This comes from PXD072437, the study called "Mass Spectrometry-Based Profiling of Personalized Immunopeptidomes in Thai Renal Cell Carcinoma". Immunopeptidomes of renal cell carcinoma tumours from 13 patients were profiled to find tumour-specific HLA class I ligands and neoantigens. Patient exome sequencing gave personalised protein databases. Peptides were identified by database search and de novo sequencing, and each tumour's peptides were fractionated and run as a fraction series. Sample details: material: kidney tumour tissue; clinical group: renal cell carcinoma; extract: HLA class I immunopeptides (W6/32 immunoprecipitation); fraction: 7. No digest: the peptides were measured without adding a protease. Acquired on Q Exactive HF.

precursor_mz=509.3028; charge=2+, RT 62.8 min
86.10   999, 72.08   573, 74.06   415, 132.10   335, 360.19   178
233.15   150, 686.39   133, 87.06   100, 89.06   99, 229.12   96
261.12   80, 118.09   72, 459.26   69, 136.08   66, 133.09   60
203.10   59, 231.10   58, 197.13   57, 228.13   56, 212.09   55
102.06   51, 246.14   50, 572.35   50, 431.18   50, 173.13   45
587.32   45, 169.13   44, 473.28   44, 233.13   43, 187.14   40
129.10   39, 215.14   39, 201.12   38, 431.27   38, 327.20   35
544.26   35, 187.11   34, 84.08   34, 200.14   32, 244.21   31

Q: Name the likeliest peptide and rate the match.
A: {"VPYVINVTL": 0.99}

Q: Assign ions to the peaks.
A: {"72.08": "Imm-V", "74.06": "Imm-T", "86.10": "Imm-L/I", "87.06": "Imm-N", "132.10": "y1", "136.08": "Imm-Y", "169.13": "a2", "173.13": "int VT-CO", "197.13": "b2", "200.14": "int IN-CO", "201.12": "int VT", "215.14": "y2-H2O", "228.13": "int IN", "233.13": "int PY-CO", "233.15": "y2", "261.12": "int PY", "327.20": "int VIN", "360.19": "b3", "431.27": "a4", "459.26": "b4", "473.28": "int PYVI", "572.35": "b5", "587.32": "int PYVIN", "686.39": "b6"}

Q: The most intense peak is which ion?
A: The peak at m/z 86.10 is assigned to Imm-L/I, which represents the immonium ion of leucine or isoleucine.

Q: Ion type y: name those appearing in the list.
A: y1 and y2.

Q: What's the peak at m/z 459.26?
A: The identity of the m/z 459.26 peak is b4: the first 4 residues (VPYV), charge 1+.